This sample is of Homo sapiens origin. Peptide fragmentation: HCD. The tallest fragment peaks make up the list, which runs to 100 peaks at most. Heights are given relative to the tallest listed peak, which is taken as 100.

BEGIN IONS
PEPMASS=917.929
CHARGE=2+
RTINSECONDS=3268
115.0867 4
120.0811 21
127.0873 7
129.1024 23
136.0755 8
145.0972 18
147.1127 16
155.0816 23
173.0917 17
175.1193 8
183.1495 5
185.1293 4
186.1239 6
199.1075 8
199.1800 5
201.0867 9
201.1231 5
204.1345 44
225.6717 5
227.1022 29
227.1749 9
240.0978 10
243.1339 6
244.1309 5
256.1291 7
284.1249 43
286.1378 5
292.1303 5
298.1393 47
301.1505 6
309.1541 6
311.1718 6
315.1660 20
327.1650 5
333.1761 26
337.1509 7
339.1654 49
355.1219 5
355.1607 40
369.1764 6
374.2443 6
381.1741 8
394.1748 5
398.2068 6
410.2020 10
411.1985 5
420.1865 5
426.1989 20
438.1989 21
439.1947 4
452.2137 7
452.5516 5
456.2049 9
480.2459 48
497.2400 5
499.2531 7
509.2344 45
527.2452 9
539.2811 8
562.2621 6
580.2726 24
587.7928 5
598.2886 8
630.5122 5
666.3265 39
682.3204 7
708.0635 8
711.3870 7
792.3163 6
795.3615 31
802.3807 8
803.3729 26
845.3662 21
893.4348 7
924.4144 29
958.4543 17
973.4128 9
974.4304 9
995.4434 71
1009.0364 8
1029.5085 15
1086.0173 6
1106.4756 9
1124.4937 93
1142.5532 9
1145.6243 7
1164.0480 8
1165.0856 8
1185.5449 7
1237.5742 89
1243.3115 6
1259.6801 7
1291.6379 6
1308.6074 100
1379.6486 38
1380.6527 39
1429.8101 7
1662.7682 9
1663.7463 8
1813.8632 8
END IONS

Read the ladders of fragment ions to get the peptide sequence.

Converting the precursor at m/z 917.929 (2+) to neutral mass gives 1833.843 Da.

y series (read from the C-terminus; start 19.018, water plus a proton):
y1 147.1127: +128.0949 = K
y2 204.1345: +57.0218 = G
y3 333.1761: +129.0416 = E
y4 480.2459: +147.0698 = F
y5 666.3265: +186.0806 = W
y6 795.3615: +129.0350 = E
y7 924.4144: +129.0529 = E
y8 995.4434: +71.0290 = A
y9 1124.4937: +129.0503 = E
y10 1237.5742: +113.0805 = L/I
y11 1308.6074: +71.0332 = A
y12 1379.6486: +71.0412 = A
y? 1662.7682: +283.1196 = a gap, perhaps P + W
End of the y ladder to MH+: 172.08 = a gap, perhaps A + T

b series, reading in from the N-terminus, initial value a proton (1.007):
b2 173.0917: +172.0844 = a gap, perhaps A + T
b4 327.1650: +154.0733 = a gap, perhaps G + P
b5 456.2049: +129.0399 = E
b6 527.2452: +71.0403 = A
b7 598.2886: +71.0434 = A

That gives [172.0844 Da][154.0733 Da]EAALEAEEWFEGK; these steps do not settle the rest. Any L could be I.

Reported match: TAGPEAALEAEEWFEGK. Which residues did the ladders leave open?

TA weighs 172.085, for the gap of 172.0844.
GP weighs 154.074, for the gap of 154.0733.
Peptide mass: 1833.842 Da (calculated).

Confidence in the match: confident, 99%
Ions assigned:
| m/z | ion |
|---|---|
| 1308.6074 | y11 |
| 1124.4937 | y9 |
| 1237.5742 | y10 |
| 995.4434 | y8 |
| 480.2459 | y4 |
| 298.1393 | internal-PEA |
| 509.2344 | b6-H2O |
| 204.1345 | y2 |
| 284.1249 | internal-GPE |
| 355.1607 | internal-AGPE |
| 666.3265 | y5 |
| 1380.6527 | y12 isotope |
| 1379.6486 | y12 |
| 795.3615 | y6 |
| 227.1022 | internal-PE |
| 924.4144 | y7 |
| 803.3729 | y14^2+ |
| 333.1761 | y3 |
| 580.2726 | b7-H2O |
| 155.0816 | b2-H2O |
| 129.1024 | y1-H2O |
| 438.1989 | b5-H2O |
| 120.0811 | imm F |
| 315.1660 | y3-H2O |
| 145.0972 | a2 |
| 173.0917 | b2 |
| 147.1127 | y1 |
| 527.2452 | b6 |
| 456.2049 | b5 |
| 201.0867 | internal-EA |
| 1106.4756 | y9-H2O |
| 1662.7682 | y15 |
| 199.1075 | internal-PE-CO |
| 598.2886 | b7 |
| 499.2531 | a6 |
| 893.4348 | b10-H2O |
| 309.1541 | b4-H2O |
| 186.1239 | y2-H2O |
| 243.1339 | internal-LE |
| 369.1764 | internal-PEAA |
| 327.1650 | b4 |
| 185.1293 | internal-AL |